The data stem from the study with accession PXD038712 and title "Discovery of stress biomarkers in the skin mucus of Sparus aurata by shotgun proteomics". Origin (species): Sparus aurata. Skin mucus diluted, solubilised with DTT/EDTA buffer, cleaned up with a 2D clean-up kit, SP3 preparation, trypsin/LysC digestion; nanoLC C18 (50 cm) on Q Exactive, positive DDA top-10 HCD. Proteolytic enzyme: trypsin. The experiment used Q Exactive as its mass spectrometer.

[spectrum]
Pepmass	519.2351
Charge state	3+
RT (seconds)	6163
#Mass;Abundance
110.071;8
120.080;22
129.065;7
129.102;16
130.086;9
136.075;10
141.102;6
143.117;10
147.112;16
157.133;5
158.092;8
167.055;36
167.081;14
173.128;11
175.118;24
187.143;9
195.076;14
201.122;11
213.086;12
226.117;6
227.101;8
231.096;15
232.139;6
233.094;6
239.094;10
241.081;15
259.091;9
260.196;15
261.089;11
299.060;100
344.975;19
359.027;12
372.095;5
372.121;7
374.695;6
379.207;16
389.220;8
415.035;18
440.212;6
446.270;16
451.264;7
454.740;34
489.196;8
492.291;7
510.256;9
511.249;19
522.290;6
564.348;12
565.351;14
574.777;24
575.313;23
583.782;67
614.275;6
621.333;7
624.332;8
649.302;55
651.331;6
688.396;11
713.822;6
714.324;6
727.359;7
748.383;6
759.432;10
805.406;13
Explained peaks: y1 +R 175.118, y2 +G 232.139, y3 +F 379.207, y4 +I 492.291, y5 +E 621.333, y6 2+ +R 389.220, y7 2+ +M 454.740, y9 2+ +EE 583.782, y10 2+ +M 649.302, y11 2+ +E 713.822, b2 +EE 259.091, y1-NH3 158.092, y8-H2O 2+ 510.256, y9-H2O 2+ 574.777, b2-H2O 241.081, b3-H2O 372.121, a2 231.096, imm. F 120.080, y11 2+ isotope 714.324
Potential peptides:
#1 EEMEEMREIFGR [99%]
Modified residues: none | Chemical formula: C64H102N18O23S2 | Calculated monoisotopic mass: 1554.6807 Da | Error: +1.8 ppm | Bond coverage: 10 of 11 | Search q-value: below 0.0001 | Protein: Plastin-3 (PLS3, A0A671X3I5) | Taxon: Sparus aurata | Residues the ladder does not order: none
Probably co-isolated: APEVNIEGPEFDIK/3 at m/z 519.93, with y1 147.112, y2 260.196, b5 511.249, y4 522.290, b6 624.332, y5 651.331, y6 748.383, y7 805.406